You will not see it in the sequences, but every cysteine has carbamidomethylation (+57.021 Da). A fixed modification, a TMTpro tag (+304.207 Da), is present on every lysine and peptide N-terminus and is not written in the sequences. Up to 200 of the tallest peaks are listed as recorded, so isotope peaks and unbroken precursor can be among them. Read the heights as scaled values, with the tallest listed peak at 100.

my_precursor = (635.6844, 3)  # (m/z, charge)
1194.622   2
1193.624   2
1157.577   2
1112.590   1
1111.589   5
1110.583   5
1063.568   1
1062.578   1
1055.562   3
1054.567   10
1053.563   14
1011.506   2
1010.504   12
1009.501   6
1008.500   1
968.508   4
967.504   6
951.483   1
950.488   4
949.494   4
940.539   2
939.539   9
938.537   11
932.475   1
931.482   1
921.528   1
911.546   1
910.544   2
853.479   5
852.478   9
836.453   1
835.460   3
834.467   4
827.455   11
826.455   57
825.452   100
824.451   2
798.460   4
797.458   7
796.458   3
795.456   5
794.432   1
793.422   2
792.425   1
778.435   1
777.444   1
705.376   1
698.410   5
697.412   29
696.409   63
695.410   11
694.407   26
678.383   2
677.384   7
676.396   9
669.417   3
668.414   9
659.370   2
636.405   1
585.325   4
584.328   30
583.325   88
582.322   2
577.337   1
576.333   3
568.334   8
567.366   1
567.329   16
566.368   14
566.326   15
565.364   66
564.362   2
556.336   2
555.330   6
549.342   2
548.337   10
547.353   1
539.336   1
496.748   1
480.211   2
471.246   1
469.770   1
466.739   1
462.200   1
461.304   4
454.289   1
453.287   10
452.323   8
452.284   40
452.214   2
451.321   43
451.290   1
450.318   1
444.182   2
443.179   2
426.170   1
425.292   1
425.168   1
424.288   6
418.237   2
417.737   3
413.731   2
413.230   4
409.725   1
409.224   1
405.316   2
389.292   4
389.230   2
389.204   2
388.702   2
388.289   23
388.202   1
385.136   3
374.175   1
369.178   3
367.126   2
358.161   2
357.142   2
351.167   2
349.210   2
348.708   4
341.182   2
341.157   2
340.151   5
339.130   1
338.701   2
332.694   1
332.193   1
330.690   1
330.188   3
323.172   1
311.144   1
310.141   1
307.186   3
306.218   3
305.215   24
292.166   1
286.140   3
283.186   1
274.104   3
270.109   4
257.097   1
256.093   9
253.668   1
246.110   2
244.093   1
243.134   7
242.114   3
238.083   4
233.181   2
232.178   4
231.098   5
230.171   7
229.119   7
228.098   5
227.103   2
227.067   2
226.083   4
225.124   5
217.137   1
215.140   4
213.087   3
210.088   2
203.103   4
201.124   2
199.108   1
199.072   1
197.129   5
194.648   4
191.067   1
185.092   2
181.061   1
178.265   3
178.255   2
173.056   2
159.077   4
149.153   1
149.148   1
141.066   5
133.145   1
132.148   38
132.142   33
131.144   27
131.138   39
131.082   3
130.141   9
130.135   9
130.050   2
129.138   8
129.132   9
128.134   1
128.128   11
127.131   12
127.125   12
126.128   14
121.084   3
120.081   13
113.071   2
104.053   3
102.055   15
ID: FMIELDGTENK (confidence 0.99)
Modified residues: only the fixed ones; Elemental formula: C72[13C]14H139N15[15N]4O26S; Mass error: +5.4 ppm; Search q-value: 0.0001; Source protein: Beta-enolase (Eno3, P21550); Taxon: Mus musculus; Neutral mass: 1904.031 Da; Residues the ladder does not order: none
Fragment assignments: 451.321 -> y1, 565.364 -> y2, 283.186 -> y2^2+, 694.407 -> y3, 795.456 -> y4, 852.478 -> y5, 967.504 -> y6, 452.284 -> b1, 583.325 -> b2, 696.409 -> b3, 825.452 -> b4, 938.537 -> b5, 1053.563 -> b6, 1110.583 -> b7, 547.353 -> y2-H2O, 548.337 -> y2-NH3, 676.396 -> y3-H2O, 677.384 -> y3-NH3, 338.701 -> y3-H2O^2+, 777.444 -> y4-H2O, 778.435 -> y4-NH3, 389.230 -> y4-H2O^2+, 834.467 -> y5-H2O, 417.737 -> y5-H2O^2+, 949.494 -> y6-H2O, 1062.578 -> y7-H2O, 1063.568 -> y7-NH3, 1193.624 -> b8-H2O, 424.288 -> a1, 555.330 -> a2, 668.414 -> a3, 797.458 -> a4, 910.544 -> a5, 131.082 -> int(GT-CO), 141.066 -> int(GT-H2O), 159.077 -> int(GT), 173.056 -> int(DG), 201.124 -> int(LD-CO), 203.103 -> int(TE-CO), 213.087 -> int(TE-H2O), 215.140 -> int(IE-CO), 225.124 -> int(IE-H2O), 226.083 -> int(EN-H2O), 229.119 -> int(LD), 231.098 -> int(TE), 243.134 -> int(IE), 244.093 -> int(EN), 256.093 -> int(DGT-H2O), 274.104 -> int(DGT), 286.140 -> int(LDG), 340.151 -> int(ELD-H2O), 358.161 -> int(ELD), 374.175 -> int(MIE), 471.246 -> int(IELD), 102.055 -> immonium E, 104.053 -> immonium M, 120.081 -> immonium F, 305.215 -> tag ion, 126.128 -> reporter, 127.125 -> reporter, 127.131 -> reporter, 128.128 -> reporter, 128.134 -> reporter, 129.132 -> reporter, 129.138 -> reporter, 130.135 -> reporter, 130.141 -> reporter, 131.138 -> reporter, 131.144 -> reporter, 132.142 -> reporter, 132.148 -> reporter, 133.145 -> reporter, 121.084 -> immonium F 13C, 257.097 -> int(DGT-H2O) 13C, 306.218 -> tag ion 13C, 341.157 -> int(ELD-H2O) 13C, 418.237 -> y5-H2O^2+ 13C, 425.292 -> a1 13C, 452.323 -> y1 13C, 453.287 -> b1 13C, 454.289 -> b1 13C2, 549.342 -> y2-NH3 13C, 556.336 -> a2 13C, 566.368 -> y2 13C, 567.366 -> y2 13C2, 584.328 -> b2 13C, 669.417 -> a3 13C, 678.383 -> y3-NH3 13C, 695.410 -> y3 13C, 697.412 -> b3 13C, 698.410 -> b3 13C2, 796.458 -> y4 13C, 798.460 -> a4 13C, 826.455 -> b4 13C, 827.455 -> b4 13C2, 853.479 -> y5 13C, 911.546 -> a5 13C, 939.539 -> b5 13C, 940.539 -> b5 13C2, 968.508 -> y6 13C, 1054.567 -> b6 13C, 1055.562 -> b6 13C2, 1111.589 -> b7 13C, 1112.590 -> b7 13C2, 1194.622 -> b8-H2O 13C

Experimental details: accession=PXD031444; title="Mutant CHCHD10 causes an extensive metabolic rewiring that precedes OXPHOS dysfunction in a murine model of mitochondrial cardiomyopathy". The sample was obtained from Mus musculus. The sample: material: heart. Digested with trypsin. Peptides were fragmented with HCD and the spectra were recorded on Orbitrap Fusion Lumos.